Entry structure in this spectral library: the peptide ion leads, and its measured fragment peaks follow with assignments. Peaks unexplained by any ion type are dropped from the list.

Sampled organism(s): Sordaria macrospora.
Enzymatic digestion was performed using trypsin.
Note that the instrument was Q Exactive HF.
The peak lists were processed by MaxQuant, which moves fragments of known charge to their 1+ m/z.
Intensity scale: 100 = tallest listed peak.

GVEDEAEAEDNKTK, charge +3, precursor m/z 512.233
(129.103 100%) (a2)
(130.087 5%) (y1-NH3)
(147.113 8%) (y1)
(157.098 16%) (b2)
(173.092 5%) (internal EA-CO)
(183.077 3%) (internal EA-H2O)
(201.088 11%) (internal EA)
(217.083 5%) (internal ED-CO)
(227.067 10%) (internal ED-H2O)
(230.150 4%) (y2-H2O)
(245.077 11%) (internal ED)
(248.162 3%) (y2)
(316.116 4%) (internal DEA)
(356.108 6%) (internal EDE-H2O)
(374.120 2%) (internal EDE)
(376.260 1%) (y3)
(445.155 2%) (internal EDEA)
(490.300 4%) (y4)
(605.331 3%) (y5)
(734.369 4%) (y6)
(805.408 9%) (y7)
(934.438 3%) (y8)
(1005.482 3%) (y9)
Match confidence: 99%